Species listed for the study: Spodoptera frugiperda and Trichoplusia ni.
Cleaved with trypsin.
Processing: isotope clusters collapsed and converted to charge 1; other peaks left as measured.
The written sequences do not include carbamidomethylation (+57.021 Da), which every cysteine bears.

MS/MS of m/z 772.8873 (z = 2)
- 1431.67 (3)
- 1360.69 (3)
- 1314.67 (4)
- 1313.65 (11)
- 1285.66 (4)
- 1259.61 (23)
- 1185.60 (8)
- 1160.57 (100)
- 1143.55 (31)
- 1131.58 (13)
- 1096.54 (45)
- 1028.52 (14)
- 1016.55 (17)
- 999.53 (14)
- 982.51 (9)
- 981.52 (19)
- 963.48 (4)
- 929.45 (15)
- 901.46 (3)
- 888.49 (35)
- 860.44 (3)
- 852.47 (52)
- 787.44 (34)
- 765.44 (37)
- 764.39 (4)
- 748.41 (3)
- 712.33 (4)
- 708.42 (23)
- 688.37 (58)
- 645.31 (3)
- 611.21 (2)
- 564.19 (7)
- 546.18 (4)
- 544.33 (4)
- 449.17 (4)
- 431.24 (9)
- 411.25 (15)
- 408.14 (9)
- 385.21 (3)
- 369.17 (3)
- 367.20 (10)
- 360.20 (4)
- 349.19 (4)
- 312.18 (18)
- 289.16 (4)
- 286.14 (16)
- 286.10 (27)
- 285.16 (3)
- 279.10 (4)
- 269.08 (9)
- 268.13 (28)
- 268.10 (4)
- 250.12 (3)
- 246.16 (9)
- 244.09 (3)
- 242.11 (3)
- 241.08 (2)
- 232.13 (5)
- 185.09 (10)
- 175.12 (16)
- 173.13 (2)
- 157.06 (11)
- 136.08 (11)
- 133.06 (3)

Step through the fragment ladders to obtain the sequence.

The precursor at m/z 772.8873, charge 2+, has a neutral mass of 1543.760 Da.

y fragments, read from the C-terminus, starting with one water and one proton (19.018):
y1 175.12: +156.10 = R
y 289.16: +114.04 = maybe N, or G + G
y 360.20: +71.04 = A
y 431.24: +71.04 = A
y 544.33: +113.09 = L/I
y 688.37: +144.04 = perhaps G + S (order unknown)
y 787.44: +99.07 = V
y 888.49: +101.05 = T
y 1016.55: +128.06 = Q
y 1131.58: +115.03 = D
y 1431.67: +300.09 = a gap (residues unknown)
Remainder from the last y ion to MH+: 113.10 = L/I

The b series is read from the N-terminus and starts from a proton (1.007):
b 285.16: +284.15 = perhaps Q + R (order unknown)
b 1185.60: +900.44 = a gap (residues unknown)
b 1313.65: +128.05 = perhaps Q, or A + G (order unknown)
What remains between the final b ion and the whole peptide (MH+, less water)? 213.11 = perhaps G + R, or N + V (order unknown)

Between the cleavages of b 285.16 and y 1431.67, by the precursor mass: 171.06 = perhaps G + N (order unknown)
Between the cleavages of b 285.16 and y 1131.58, by the precursor mass: 129.03 = E
Between the cleavages of b 1313.65 and y 289.16, by the precursor mass: 57.04 = G
Between the cleavages of b 1313.65 and y 175.12, by the precursor mass: 57.00 = G

These steps get as far as L{171.06}EDQTV{144.04}LAAGGR, leaving the gaps open. Mass does not tell L from I, so L stands for either.

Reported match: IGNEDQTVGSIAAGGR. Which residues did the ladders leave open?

- GN: calculated 171.064, observed 171.06
- GS: calculated 144.053, observed 144.04
Its calculated mass is 1543.759 Da, and the precursor gives 1543.760.

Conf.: near certain
Explained peaks: y1 at 175.12, b3-NH3 at 268.13, b3 at 285.16, y3 at 289.16, y4 at 360.20, y9-H2O 2+ at 385.21, y5 at 431.24, y6 at 544.33, y8 at 688.37, precursor-NH3 2+ at 764.39, y9 at 787.44, y10 at 888.49, y11-NH3 at 999.53, y11 at 1016.55, b11-H2O at 1096.54, y12 at 1131.58, b12 at 1185.60, b14 at 1313.65, y15 at 1431.67